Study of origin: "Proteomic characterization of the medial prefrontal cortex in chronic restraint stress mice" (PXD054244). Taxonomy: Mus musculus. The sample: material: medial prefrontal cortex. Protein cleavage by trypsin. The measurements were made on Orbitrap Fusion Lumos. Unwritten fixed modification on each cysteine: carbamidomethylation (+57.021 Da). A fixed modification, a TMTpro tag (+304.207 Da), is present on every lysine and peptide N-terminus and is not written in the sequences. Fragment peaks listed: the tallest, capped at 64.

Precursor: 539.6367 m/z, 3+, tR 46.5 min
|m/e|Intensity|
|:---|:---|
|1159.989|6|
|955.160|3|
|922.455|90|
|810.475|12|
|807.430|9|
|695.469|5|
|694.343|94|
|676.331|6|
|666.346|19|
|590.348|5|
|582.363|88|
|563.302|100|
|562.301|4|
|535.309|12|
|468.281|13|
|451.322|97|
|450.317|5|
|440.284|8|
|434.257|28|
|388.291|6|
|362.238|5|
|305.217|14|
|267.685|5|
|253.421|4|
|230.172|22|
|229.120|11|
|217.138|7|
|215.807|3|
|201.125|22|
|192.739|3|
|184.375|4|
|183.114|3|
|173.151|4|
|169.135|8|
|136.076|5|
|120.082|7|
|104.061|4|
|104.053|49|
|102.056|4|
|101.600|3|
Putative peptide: EEMLDIMK (high, 99%)
Theoretical neutral mass: 1615.8810 Da
Error: +4.5 ppm
Matched intensity: 82%
Bonds covered: 7 of 7
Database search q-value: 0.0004
Identified fragments: {"imm. E": 102.056, "imm. M": 104.053, "int. LD-CO": 201.125, "int. LD": 229.120, "tag ion": 305.217, "b1": 434.257, "y1": 451.322, "a2": 535.309, "b2": 563.302, "y2": 582.363, "a3": 666.346, "b3-H2O": 676.331, "b3": 694.343, "b4": 807.430, "y4": 810.475, "b5": 922.455}